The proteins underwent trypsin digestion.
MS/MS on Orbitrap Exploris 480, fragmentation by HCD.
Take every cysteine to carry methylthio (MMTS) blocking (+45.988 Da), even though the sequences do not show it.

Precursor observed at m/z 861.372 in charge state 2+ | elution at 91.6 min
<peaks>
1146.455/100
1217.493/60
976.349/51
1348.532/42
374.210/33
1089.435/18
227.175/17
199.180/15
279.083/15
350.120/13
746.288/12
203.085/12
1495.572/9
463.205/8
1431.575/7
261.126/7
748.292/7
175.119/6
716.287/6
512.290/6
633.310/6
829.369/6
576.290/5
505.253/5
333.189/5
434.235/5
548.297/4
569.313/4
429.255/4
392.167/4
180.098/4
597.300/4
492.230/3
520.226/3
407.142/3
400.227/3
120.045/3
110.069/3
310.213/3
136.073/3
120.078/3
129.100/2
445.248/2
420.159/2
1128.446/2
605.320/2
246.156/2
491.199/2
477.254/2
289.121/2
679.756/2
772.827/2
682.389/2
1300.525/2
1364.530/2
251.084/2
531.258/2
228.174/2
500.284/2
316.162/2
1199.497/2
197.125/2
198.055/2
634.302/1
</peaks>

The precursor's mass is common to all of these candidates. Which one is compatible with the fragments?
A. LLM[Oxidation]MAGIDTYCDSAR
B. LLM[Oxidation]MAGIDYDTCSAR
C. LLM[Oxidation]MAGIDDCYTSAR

Option: C; peptide: LLM[Oxidation]MAGIDDCYTSAR.

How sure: 0.99
Interpreted peaks: 1146.455 y10 | 1217.493 y11 | 976.349 y8 | 1348.532 y12 | 374.210 b3 | 1089.435 y9 | 227.175 b2 | 199.180 a2 | 279.083 internal M[Oxidation]M | 350.120 internal M[Oxidation]MA | 203.085 internal MA | 1495.572 y13 | 463.205 internal LM[Oxidation]MA | 1431.575 y13-64 | 261.126 internal LM[Oxidation] | 748.292 y13^2 | 175.119 y1 | 716.287 y13-64^2 | 512.290 b5-64 | 633.310 b6 | 829.369 precursor-64^2 | 576.290 b5 | 505.253 b4 | 333.189 y3 | 434.235 y4 | 548.297 a5 | 569.313 b6-64 | 392.167 internal LM[Oxidation]M | 597.300 y5 | 407.142 internal M[Oxidation]MAG | 310.213 b3-64 | 1128.446 y10-18 | 246.156 y2 | 477.254 a4 | 316.162 y3-17